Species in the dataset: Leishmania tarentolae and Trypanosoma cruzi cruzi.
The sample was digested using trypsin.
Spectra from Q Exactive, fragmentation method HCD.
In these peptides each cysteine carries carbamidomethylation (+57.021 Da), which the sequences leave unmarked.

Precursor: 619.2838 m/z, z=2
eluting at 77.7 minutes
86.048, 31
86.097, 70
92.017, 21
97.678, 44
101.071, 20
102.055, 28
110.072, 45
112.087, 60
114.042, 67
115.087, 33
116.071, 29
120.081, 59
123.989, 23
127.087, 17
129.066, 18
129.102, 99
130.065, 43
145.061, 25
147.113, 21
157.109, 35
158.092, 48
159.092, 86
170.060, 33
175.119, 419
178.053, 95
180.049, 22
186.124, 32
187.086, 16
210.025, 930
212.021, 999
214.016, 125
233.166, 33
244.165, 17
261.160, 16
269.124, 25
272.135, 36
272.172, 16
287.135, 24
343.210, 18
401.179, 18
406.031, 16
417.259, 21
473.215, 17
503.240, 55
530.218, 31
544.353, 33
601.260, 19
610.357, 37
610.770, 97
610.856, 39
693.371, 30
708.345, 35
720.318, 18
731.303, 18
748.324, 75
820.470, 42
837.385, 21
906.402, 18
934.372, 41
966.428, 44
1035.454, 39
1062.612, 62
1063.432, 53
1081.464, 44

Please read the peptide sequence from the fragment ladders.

The 2+ precursor ion, m/z 619.2838, has neutral mass 1236.553 Da.

y ions: C-terminus first, starting mass water plus a proton (19.018):
y1 175.119: +156.101 = R
y? 708.345: +533.226 = an unread stretch
y? 837.385: +129.040 = E
y? 966.428: +129.043 = E
y? 1081.464: +115.036 = D
From the last y ion to the whole peptide (MH+): 156.10 = R

From a start of one proton (1.007), the b ions read from the N-terminal end:
b2 272.135: +271.128 = possibly D + R
b3 401.179: +129.044 = E
b4 530.218: +129.039 = E
b5 601.260: +71.042 = A
b6 748.324: +147.064 = F
b8 1063.432: +315.108 = possibly E + W
Delta (MH+ - H2O - last b): 156.12 = R

So far the sequence reads RDEEAF<315.108>R, with masses in place of the unread parts.

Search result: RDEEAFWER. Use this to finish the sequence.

WE accounts for the 315.108 gap (calc. 315.122).
Peptide mass: 1236.552 Da (calculated).

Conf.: 99%
Peaks accounted for: 102.06 (imm(E)), 112.09 (imm(R-NH3)), 120.08 (imm(F)), 157.11 (y1-H2O), 158.09 (y1-NH3), 159.09 (imm(W)), 175.12 (y1), 272.14 (b2), 287.14 (y2-NH3), 401.18 (b3), 473.22 (y3-NH3), 530.22 (b4), 601.26 (b5), 610.77 (precursor-NH3 2+), 708.35 (y5), 731.30 (b6-NH3), 748.32 (b6), 837.39 (y6), 966.43 (y7), 1035.45 (a8), 1063.43 (b8), 1081.46 (y8)